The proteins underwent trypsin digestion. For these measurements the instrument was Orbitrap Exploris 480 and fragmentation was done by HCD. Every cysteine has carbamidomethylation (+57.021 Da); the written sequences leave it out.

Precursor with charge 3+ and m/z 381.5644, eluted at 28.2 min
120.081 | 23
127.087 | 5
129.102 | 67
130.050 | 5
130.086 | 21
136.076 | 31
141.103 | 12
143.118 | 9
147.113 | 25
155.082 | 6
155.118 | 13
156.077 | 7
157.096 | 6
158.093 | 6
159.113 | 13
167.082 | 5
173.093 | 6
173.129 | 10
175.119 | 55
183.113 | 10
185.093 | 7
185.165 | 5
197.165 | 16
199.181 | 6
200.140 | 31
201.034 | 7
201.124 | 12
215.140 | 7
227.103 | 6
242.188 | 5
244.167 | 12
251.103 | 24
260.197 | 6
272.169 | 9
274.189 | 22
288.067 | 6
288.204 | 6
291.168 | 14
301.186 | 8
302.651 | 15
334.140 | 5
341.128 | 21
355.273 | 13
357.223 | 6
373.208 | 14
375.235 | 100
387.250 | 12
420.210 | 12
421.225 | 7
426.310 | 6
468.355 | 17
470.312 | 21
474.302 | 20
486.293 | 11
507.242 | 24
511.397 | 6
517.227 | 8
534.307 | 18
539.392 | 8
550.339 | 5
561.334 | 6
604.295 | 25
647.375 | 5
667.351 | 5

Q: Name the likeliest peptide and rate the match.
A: KIILAPSEGSK (confident, 99%)

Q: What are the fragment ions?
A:
129.102: y1-H2O
147.113: y1
604.295: y6
507.242: y5
130.086: y1-NH3
468.355: b4
302.651: y6++
291.168: y3
355.273: b3
420.210: y4
539.392: b5
511.397: a5
242.188: b2

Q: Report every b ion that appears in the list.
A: b2, b3, b4 and b5.

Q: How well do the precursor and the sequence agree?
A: Using the theoretical m/z of 381.5642, one obtains an error of +0.6 ppm.

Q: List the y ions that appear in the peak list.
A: y1, y3, y4, y5 and y6.